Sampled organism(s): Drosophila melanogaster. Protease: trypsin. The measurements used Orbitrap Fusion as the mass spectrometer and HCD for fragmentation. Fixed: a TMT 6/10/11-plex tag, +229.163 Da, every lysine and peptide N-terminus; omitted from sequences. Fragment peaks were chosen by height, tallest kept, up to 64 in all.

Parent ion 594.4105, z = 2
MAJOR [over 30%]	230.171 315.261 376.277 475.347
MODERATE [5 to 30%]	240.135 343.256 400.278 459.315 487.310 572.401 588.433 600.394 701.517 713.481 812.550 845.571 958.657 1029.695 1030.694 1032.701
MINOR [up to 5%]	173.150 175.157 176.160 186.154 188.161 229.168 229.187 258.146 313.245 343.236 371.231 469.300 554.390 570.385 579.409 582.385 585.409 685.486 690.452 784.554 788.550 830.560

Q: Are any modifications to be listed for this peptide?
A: No.

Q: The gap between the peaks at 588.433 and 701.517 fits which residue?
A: The gap is 113.084, which matches leucine or isoleucine (L/I), residue mass 113.084.

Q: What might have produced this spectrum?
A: IGSIIVK [0.90]; or LGSLLVK [0.10]
Mass alone cannot separate the I and L versions.

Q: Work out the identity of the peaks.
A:
  376.277 y_1 +K
  475.347 y_2 +V
  588.433 y_3 +I
  701.517 y_4 +I
  788.550 y_5 +S
  845.571 y_6 +G
  343.256 b_1 +I
  400.278 b_2 +G
  487.310 b_3 +S
  600.394 b_4 +I
  713.481 b_5 +I
  812.550 b_6 +V
  469.300 b_3-H2O
  582.385 b_4-H2O
  315.261 a_1
  459.315 a_3
  572.401 a_4
  685.486 a_5
  784.554 a_6
  585.409 prec-H2O++
  240.135 int. GSI-H2O
  258.146 int. GSI
  371.231 int. GSII
  230.171 whole tag

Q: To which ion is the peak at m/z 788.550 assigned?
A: The ion at m/z 788.550 is y_5, corresponding to the last 5 residues (SIIVK), charge 1+.

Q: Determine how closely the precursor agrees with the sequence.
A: By calculation the m/z is 594.4100, which means an error of +0.8 ppm.

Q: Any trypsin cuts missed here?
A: Missed cleavages: none.

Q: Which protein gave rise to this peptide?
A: Apolipophorins (apolpp, Q9V496), residues 1283 to 1289 (shared; other genes: 1).